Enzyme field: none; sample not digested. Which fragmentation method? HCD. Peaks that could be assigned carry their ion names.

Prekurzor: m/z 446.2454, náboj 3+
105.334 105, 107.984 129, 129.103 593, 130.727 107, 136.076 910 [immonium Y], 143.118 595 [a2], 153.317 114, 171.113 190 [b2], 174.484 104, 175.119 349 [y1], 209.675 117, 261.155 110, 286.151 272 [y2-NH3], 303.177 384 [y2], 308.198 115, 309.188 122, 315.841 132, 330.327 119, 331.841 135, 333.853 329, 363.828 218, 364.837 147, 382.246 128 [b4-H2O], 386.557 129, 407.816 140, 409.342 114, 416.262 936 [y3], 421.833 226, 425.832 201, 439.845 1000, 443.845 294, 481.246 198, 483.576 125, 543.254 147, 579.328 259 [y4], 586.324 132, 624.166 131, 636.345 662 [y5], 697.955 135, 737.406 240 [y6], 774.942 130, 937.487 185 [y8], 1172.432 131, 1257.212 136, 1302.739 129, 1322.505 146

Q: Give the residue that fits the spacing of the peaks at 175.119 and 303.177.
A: Peak-to-peak difference 128.058; matches glutamine (Q), residue mass 128.059.

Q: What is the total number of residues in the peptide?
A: Length: 12 residues.

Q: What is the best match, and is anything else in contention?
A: AVKTAETGYIQR [99%]

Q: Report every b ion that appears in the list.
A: b2.